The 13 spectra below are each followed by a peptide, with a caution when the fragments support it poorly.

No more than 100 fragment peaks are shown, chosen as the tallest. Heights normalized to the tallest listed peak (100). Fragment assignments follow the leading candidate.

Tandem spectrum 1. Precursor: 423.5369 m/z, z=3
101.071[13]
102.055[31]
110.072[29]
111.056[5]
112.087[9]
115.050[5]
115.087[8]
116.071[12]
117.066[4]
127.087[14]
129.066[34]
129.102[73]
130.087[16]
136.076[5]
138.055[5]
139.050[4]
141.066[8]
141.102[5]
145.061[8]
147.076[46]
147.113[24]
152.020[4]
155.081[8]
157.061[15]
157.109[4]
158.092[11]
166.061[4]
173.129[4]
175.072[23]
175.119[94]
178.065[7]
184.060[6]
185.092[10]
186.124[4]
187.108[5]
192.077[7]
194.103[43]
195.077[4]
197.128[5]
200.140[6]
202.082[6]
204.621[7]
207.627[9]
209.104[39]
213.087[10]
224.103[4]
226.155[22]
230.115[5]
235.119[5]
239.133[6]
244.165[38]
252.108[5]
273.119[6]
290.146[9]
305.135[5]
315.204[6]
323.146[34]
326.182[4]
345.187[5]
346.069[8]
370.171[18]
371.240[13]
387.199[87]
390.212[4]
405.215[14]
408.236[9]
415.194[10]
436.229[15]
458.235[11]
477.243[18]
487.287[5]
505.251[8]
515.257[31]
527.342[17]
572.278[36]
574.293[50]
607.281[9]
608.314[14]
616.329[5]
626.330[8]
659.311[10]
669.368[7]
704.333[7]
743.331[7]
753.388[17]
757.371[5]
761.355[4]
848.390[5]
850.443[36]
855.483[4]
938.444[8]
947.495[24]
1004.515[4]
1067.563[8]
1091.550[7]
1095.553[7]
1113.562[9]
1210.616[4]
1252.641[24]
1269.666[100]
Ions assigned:
imm. H: 110.072
imm. R-NH3: 112.087
y1-H2O: 157.109
y1-NH3: 158.092
y1: 175.119
y3^2+: 194.103
int SGG: 202.082
b2: 209.104
y2-NH3: 273.119
y2: 290.146
b3-H2O: 305.135
b3: 323.146
y3-NH3: 370.171
y3: 387.199
a4: 408.236
b4: 436.229
y4: 458.235
b5-H2O: 505.251
y5: 515.257
y6: 572.278
y7: 659.311
Candidate sequences:
- AHNISSSGGAPDR (prob. 0.99)
PTMs: none
Elemental formula: C50H81N19O20
Calculated monoisotopic mass: 1267.5905 Da
Mass error: -1.3 ppm
Organism: Homo sapiens

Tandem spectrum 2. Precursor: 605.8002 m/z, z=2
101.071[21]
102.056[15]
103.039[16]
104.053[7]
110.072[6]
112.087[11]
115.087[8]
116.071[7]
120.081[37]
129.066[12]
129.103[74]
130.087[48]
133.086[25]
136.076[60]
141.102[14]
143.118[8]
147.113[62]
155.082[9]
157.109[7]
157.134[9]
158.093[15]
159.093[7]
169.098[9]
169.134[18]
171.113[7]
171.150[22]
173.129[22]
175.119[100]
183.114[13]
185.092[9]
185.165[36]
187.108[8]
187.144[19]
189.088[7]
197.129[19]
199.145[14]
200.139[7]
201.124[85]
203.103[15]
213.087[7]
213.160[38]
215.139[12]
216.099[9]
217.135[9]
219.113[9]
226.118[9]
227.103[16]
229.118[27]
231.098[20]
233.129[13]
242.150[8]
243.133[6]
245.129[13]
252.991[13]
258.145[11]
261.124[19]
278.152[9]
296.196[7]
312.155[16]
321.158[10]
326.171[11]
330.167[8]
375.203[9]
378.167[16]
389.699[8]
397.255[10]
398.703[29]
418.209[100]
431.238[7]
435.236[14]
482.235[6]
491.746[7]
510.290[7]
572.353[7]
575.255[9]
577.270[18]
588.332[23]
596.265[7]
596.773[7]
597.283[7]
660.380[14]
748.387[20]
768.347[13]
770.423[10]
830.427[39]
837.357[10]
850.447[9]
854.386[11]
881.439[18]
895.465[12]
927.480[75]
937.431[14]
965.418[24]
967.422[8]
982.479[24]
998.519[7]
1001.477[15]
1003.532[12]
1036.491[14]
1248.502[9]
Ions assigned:
imm. Q: 101.071
imm. E: 102.056
y1-H2O: 129.103
y1-NH3: 130.087
y1: 147.113
a2: 201.124
b2: 229.118
b3-H2O: 312.155
b3: 330.167
y8^2+: 491.746
p-NH3^2+: 597.283
y6: 768.347
b7: 837.357
y7: 881.439
b8: 965.418
y8: 982.479
Candidate sequences:
- DLTLEENQVK and a sodium ion in place of a proton (+21.982 Da), position not fixed by the fragments (prob. 0.90)
Organism: Homo sapiens

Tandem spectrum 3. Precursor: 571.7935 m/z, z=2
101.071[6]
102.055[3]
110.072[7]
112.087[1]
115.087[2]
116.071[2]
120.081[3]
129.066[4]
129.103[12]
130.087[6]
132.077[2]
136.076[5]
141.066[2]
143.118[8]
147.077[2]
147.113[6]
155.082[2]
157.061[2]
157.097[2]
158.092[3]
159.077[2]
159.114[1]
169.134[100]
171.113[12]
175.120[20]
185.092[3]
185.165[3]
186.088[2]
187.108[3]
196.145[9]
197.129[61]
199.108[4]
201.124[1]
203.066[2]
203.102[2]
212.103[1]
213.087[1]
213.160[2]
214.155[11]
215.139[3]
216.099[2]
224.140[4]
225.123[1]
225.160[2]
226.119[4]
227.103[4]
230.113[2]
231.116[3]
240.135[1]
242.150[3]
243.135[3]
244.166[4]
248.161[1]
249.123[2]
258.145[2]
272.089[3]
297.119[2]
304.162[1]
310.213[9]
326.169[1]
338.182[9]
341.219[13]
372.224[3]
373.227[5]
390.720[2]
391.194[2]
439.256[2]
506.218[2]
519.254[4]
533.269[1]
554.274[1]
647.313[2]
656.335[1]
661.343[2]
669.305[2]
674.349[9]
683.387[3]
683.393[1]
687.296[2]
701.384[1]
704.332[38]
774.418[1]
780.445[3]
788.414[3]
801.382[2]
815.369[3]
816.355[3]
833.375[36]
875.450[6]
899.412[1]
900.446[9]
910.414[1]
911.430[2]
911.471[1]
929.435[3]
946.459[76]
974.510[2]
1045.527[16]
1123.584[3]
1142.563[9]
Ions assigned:
imm. Q: 101.071
imm. E: 102.055
imm. R-NH3: 112.087
y1-NH3: 158.092
a2: 169.134
y1: 175.120
int VL-CO: 185.165
int GQ: 186.088
b2: 197.129
int VL: 213.160
int LE-CO: 215.139
int QS: 216.099
int LE-H2O: 225.123
int LE: 243.135
y2: 304.162
b3: 310.213
y3: 391.194
b4: 439.256
y4: 519.254
y5: 647.313
y6: 704.332
y7-H2O: 815.369
y7-NH3: 816.355
y7: 833.375
y8-NH3: 929.435
y8: 946.459
y9: 1045.527
Candidate sequences:
- PVLEGQQSER (prob. 0.99)
PTMs: none
Elemental formula: C47H79N15O18
Calculated monoisotopic mass: 1141.5728 Da
Mass error: -0.3 ppm

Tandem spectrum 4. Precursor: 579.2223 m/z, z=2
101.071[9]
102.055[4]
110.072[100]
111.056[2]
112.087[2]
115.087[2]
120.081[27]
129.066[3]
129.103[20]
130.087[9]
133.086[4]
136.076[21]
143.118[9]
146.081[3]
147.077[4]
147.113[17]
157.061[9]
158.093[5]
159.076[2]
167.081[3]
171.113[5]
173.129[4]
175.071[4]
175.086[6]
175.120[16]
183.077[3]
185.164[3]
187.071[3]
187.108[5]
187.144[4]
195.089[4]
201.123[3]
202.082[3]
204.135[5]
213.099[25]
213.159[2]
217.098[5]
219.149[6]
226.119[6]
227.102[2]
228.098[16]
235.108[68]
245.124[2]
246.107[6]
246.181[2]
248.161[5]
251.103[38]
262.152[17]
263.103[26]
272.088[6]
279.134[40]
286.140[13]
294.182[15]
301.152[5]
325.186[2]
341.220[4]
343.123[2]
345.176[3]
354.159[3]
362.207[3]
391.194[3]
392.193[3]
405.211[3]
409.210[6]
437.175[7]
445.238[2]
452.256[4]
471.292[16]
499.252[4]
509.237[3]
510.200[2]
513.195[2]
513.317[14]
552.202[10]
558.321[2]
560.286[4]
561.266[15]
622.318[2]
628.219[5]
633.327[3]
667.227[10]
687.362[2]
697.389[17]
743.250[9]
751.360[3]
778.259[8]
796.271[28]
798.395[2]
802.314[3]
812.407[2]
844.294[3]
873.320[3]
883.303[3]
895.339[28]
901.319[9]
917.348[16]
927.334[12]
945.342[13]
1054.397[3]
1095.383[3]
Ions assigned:
imm. H: 110.072
imm. F: 120.081
y2-H2O: 195.089
y2: 213.099
a2: 235.108
b2: 263.103
b4: 513.195
b5: 628.219
b6: 743.250
y7-H2O: 778.259
y7: 796.271
b7: 844.294
y8: 895.339
a8: 917.348
b8-H2O: 927.334
b8: 945.342
Candidate sequences:
- DFVEDDTTHG plus a sodium ion in place of a proton (+21.982 Da), site not determined (prob. 0.90)
Organism: Homo sapiens

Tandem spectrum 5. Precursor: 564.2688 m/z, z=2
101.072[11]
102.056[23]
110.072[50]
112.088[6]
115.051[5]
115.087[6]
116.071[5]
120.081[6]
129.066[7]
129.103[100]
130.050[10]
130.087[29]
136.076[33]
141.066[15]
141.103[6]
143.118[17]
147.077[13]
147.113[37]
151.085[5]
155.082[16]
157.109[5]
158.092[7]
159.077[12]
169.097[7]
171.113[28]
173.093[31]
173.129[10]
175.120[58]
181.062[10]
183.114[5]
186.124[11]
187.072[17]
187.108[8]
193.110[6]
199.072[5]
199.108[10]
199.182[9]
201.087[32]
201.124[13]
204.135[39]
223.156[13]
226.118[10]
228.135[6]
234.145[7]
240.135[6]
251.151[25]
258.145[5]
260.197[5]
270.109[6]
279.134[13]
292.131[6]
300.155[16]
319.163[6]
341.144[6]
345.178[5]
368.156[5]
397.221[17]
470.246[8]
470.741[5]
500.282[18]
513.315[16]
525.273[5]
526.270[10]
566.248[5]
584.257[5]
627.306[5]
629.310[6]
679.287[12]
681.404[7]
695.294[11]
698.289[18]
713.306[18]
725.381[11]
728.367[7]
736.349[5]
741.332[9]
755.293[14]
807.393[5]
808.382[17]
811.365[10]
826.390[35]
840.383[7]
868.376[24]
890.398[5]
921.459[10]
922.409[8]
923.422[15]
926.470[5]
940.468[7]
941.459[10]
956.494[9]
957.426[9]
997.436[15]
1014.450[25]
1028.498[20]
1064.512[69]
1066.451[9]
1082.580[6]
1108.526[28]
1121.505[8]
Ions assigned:
imm. Q: 101.072
imm. E: 102.056
imm. H: 110.072
y1-H2O: 129.066
y1-NH3: 130.050
a2: 143.118
y1: 147.077
b2: 171.113
b3: 228.135
y3: 397.221
y4: 526.270
b7-H2O: 584.257
y5: 627.306
b8-H2O: 713.306
y6: 728.367
a9: 840.383
b9: 868.376
y9: 957.426
y10-NH3: 997.436
y10: 1014.450
Candidate sequences:
- IGGGDTTEHIQ (prob. 0.50)
- LGGGDTTEHIQ (prob. 0.50)

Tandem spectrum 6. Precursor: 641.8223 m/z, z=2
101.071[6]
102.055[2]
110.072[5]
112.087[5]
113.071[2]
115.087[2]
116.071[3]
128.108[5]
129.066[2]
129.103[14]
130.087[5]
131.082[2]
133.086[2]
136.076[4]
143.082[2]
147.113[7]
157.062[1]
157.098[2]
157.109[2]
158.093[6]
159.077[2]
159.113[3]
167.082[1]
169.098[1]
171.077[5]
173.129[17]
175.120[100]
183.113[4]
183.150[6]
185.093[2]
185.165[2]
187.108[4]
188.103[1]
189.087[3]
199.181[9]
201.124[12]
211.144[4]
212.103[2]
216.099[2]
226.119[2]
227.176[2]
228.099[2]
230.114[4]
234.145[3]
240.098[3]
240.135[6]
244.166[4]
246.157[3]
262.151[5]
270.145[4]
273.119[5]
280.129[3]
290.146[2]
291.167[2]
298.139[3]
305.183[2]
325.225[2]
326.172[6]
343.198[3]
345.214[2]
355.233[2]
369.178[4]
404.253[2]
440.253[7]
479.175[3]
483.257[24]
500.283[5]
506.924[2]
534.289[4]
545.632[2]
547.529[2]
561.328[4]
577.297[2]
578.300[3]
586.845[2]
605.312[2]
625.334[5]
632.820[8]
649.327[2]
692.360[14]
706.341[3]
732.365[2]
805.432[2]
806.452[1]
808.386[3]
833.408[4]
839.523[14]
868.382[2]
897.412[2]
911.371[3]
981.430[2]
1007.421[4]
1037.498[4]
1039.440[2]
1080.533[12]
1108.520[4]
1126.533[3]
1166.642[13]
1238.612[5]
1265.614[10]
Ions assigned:
imm. Q: 101.071
imm. R-NH3: 112.087
y1-H2O: 157.109
y1-NH3: 158.093
y1: 175.120
a2: 199.181
b2: 227.176
y2: 246.157
int ASN: 273.119
b3: 355.233
b5: 577.297
y6: 605.312
p-H2O^2+: 632.820
y7: 706.341
b7-NH3: 732.365
y9-NH3: 911.371
b10: 1037.498
y10-NH3: 1039.440
a11: 1080.533
b11: 1108.520
Candidate sequences:
- LLQAETASNSAR + a sodium ion in place of a proton (+21.982 Da) (site open) (prob. 0.90)
Organism: Homo sapiens

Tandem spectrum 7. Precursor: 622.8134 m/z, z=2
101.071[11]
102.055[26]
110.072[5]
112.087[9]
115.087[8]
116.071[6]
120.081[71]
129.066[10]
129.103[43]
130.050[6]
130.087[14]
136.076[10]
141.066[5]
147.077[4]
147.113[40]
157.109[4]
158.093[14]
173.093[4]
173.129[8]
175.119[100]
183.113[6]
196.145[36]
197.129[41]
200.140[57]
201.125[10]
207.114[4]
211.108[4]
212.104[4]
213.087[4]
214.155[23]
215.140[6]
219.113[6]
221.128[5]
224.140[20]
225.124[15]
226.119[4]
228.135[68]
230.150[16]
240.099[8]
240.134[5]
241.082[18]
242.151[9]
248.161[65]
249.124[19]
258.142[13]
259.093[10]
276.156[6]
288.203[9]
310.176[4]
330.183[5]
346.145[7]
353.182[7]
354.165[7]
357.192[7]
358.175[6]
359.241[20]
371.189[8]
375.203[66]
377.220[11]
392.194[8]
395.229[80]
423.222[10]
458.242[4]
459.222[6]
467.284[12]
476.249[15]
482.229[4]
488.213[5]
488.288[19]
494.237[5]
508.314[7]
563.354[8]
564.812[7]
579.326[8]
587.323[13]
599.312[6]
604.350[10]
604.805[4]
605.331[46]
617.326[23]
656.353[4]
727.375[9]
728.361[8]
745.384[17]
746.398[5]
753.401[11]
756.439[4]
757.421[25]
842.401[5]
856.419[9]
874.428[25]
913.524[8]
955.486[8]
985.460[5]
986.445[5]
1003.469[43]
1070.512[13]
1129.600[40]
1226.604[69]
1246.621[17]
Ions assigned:
a1: 101.071
imm. E: 102.055
imm. R-NH3: 112.087
y1-H2O: 157.109
y1-NH3: 158.093
y1: 175.119
a2: 214.155
b2-H2O: 224.140
b2-NH3: 225.124
b2: 242.151
y2: 288.203
b3-H2O: 353.182
b3-NH3: 354.165
y3: 359.241
b3: 371.189
b4-H2O: 482.229
y4: 488.288
y5-H2O: 599.312
y5: 617.326
y6-H2O: 727.375
y6-NH3: 728.361
y6: 745.384
y7-H2O: 856.419
y7: 874.428
y8-H2O: 985.460
y8-NH3: 986.445
y8: 1003.469
b9: 1070.512
Candidate sequences:
- QLEEQEEALR (prob. 0.90)
PTMs: none
Elemental formula: C51H85N15O21
Calculated monoisotopic mass: 1243.6044 Da
Mass error: +6.3 ppm
Organism: Homo sapiens

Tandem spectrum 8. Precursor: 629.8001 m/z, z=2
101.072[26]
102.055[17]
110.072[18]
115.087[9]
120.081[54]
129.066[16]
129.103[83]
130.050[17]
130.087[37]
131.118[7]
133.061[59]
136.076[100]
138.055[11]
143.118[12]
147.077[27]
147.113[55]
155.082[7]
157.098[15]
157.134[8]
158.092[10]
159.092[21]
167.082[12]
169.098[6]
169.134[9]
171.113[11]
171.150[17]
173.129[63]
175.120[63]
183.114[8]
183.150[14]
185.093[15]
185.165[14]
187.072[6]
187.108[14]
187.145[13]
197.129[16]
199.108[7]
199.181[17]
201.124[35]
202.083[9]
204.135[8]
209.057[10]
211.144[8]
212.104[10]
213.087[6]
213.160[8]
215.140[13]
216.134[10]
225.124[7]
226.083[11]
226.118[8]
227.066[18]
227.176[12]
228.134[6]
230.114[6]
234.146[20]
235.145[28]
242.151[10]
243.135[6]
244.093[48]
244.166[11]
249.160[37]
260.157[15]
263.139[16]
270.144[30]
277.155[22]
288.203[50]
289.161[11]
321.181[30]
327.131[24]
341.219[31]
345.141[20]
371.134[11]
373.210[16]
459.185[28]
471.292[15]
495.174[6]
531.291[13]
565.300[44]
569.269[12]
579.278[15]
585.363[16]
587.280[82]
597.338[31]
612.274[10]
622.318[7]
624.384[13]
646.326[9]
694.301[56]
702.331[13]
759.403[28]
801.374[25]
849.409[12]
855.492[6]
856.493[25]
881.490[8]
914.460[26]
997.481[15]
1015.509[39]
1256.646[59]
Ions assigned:
imm. Q: 101.072
imm. F: 120.081
y1-H2O: 129.103
y1-NH3: 130.087
y1: 147.113
y2-H2O: 216.134
b2-H2O: 226.083
b2-NH3: 227.066
y2: 234.146
b2: 244.093
y3: 321.181
b3-H2O: 327.131
b3: 345.141
y5: 565.300
b6: 694.301
y7: 801.374
y8: 914.460
y9: 1015.509
Candidate sequences:
- DQTIVDPFSSK, carrying a sodium ion in place of a proton (+21.982 Da) at an undetermined site (prob. 0.90)
Organism: Homo sapiens

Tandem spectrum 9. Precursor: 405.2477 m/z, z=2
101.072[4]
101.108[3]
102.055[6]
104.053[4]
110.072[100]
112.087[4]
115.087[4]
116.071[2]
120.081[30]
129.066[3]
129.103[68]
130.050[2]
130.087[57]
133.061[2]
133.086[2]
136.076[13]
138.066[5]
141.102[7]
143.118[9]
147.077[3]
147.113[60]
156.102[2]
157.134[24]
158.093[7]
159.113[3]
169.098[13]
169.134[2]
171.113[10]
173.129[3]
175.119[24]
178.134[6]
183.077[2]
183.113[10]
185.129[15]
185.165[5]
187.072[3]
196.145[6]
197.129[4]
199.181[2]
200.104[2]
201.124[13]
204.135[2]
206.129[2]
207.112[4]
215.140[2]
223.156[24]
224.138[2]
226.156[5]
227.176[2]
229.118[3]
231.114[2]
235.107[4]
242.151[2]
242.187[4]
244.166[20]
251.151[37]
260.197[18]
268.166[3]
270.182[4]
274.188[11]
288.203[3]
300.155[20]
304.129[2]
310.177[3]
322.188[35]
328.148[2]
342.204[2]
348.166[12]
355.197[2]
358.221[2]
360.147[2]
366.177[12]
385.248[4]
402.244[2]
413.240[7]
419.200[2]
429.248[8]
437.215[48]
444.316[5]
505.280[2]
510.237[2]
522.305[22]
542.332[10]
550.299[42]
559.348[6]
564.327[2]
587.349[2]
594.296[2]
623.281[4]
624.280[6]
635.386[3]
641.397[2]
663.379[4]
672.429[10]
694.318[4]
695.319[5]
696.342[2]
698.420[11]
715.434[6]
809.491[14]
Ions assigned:
imm. K: 101.108
imm. H: 110.072
y1-H2O: 129.103
y1-NH3: 130.087
y1: 147.113
int AL-CO: 157.134
int AL: 185.129
int DA: 187.072
int LL-CO: 199.181
int LD-CO: 201.124
a2: 223.156
int LL: 227.176
int LD: 229.118
y2-H2O: 242.187
b2: 251.151
y2: 260.197
int LDA: 300.155
b3-H2O: 348.166
b3: 366.177
int LDAL: 413.240
b4-H2O: 419.200
b4: 437.215
y4: 444.316
a5: 522.305
b5: 550.299
y5: 559.348
a6: 635.386
b6: 663.379
y6: 672.429
p: 809.491
Candidate sequences:
- HLDALLK (prob. 0.99)
PTMs: none
Elemental formula: C37H64N10O10
Calculated monoisotopic mass: 808.4807 Da
Mass error: +0.2 ppm
Organism: Homo sapiens

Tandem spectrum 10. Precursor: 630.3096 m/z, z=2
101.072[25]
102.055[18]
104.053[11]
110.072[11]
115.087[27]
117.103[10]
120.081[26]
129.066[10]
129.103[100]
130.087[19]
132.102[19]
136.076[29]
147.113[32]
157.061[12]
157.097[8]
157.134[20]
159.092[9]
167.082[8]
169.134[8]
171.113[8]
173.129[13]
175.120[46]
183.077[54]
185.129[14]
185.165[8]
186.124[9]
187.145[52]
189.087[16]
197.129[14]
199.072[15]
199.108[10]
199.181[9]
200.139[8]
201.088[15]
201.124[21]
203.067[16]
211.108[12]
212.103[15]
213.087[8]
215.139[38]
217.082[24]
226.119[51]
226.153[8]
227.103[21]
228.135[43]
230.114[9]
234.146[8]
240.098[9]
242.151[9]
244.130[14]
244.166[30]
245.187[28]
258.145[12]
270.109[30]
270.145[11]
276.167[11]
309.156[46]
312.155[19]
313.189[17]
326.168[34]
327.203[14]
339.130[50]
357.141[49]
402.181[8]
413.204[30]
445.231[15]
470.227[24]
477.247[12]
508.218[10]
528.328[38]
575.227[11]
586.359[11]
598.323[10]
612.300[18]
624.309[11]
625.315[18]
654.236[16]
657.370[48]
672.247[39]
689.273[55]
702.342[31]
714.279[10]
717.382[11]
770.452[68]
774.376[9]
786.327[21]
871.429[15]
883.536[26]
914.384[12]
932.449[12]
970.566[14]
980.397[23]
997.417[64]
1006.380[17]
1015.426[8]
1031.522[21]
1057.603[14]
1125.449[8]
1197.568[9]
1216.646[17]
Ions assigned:
imm. Q: 101.072
imm. E: 102.055
y1: 132.102
b2-H2O: 226.119
b2-NH3: 227.103
b2: 244.130
y2: 245.187
b9^2+: 508.218
b5: 575.227
b6-NH3: 672.247
b6: 689.273
b7: 786.327
b8: 914.384
b9-H2O: 997.417
b9: 1015.426
Candidate sequences:
- KDSEDNPQTLL (prob. 0.99)
PTMs: none
Elemental formula: C52H86N14O22
Calculated monoisotopic mass: 1258.6041 Da
Mass error: +0.4 ppm
Organism: Homo sapiens

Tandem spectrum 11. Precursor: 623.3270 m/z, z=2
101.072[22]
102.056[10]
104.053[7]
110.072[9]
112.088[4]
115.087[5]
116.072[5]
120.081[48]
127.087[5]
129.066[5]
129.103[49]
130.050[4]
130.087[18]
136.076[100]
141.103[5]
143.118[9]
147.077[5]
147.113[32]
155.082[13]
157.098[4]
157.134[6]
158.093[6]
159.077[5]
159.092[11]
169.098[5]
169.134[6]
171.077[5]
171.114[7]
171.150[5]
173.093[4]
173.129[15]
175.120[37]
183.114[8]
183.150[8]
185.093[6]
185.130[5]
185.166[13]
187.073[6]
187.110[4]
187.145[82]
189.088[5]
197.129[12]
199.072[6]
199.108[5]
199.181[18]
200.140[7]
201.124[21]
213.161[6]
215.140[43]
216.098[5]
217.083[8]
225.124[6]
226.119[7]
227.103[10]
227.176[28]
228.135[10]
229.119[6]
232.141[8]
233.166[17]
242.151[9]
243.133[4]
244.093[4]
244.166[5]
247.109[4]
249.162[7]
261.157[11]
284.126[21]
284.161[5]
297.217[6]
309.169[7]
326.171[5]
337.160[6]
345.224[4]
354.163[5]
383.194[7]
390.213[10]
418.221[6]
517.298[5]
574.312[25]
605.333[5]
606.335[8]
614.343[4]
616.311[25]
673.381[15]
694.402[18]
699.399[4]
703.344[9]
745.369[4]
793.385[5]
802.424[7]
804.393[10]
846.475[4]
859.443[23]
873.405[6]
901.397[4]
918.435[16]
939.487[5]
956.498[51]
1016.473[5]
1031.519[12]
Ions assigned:
imm. E: 102.056
y1-H2O: 129.103
y1-NH3: 130.087
y1: 147.113
imm. W: 159.092
a2: 187.145
b2-H2O: 197.129
b2: 215.140
int PEG: 284.126
y3: 390.213
y5: 616.311
y6: 703.344
y7: 804.393
y8: 918.435
y9: 1031.519
Candidate sequences:
- TLLNTSPEGWK (prob. 0.99)
PTMs: none
Elemental formula: C56H88N14O18
Calculated monoisotopic mass: 1244.6401 Da
Mass error: -0.5 ppm
Organism: Homo sapiens

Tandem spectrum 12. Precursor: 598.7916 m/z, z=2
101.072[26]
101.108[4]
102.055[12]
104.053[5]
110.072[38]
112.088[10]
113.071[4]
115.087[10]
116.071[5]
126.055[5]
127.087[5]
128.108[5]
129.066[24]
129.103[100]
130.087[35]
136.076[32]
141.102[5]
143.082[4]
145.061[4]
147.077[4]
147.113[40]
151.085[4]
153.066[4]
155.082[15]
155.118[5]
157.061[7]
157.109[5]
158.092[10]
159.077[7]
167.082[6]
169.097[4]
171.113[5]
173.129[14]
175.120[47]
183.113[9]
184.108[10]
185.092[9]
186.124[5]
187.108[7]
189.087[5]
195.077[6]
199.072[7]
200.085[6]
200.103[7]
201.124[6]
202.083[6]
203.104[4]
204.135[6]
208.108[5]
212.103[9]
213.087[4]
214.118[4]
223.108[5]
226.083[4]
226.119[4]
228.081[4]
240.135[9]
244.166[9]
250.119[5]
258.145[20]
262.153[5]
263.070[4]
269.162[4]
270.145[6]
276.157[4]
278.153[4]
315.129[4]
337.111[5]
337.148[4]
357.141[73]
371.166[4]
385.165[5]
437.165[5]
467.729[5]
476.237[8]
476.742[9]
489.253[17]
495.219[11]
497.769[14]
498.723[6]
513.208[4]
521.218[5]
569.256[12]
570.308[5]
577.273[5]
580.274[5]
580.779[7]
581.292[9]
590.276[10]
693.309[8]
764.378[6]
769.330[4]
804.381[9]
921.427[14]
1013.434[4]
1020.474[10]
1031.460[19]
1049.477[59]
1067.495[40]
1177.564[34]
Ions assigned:
a2: 101.072
imm. K: 101.108
imm. E: 102.055
b2: 129.066
y1-H2O: 129.103
y1-NH3: 130.087
y1: 147.113
b3: 200.103
y2-H2O: 258.145
y2: 276.157
b4: 315.129
p-NH3^2+: 590.276
b7: 693.309
b9: 921.427
Candidate sequences:
- GAADVEKVEEK and a sodium ion in place of a proton (+21.982 Da), position not fixed by the fragments (prob. 0.90)
Organism: Homo sapiens

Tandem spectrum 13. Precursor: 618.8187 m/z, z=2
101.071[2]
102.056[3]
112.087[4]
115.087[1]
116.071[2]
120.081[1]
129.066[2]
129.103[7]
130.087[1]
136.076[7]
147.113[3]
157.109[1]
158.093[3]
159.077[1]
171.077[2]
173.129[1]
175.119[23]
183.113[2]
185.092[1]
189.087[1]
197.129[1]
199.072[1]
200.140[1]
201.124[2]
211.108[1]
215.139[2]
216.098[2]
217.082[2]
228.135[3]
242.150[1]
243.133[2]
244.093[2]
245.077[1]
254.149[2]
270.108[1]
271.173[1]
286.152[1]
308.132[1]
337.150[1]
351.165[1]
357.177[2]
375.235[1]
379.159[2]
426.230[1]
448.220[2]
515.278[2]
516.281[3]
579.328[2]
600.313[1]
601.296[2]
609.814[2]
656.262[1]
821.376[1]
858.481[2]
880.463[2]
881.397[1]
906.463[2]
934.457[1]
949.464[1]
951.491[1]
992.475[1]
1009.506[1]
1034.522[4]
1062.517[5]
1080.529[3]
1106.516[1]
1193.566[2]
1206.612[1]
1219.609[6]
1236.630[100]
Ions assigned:
imm. Q: 101.071
imm. R-NH3: 112.087
y1-H2O: 157.109
y1-NH3: 158.093
y1: 175.119
a2: 200.140
b2-NH3: 211.108
b2: 228.135
y2-NH3: 286.152
a3: 351.165
b3: 379.159
p-H2O^2+: 609.814
b7: 821.376
y7: 858.481
a8: 906.463
b8: 934.457
y8-NH3: 992.475
y8: 1009.506
a9: 1034.522
b9: 1062.517
y9-NH3: 1106.516
p: 1236.630
Candidate sequences:
- LNEQQSVLQR with a sodium ion in place of a proton (+21.982 Da) (unlocalised) (prob. 0.90)
Organism: Homo sapiens

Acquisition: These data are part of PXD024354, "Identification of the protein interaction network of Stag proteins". The sample was prepared from Homo sapiens. Digestion protease: trypsin. The measurements were made on Q Exactive. Charge deconvolution was applied to those fragments whose charge was readable.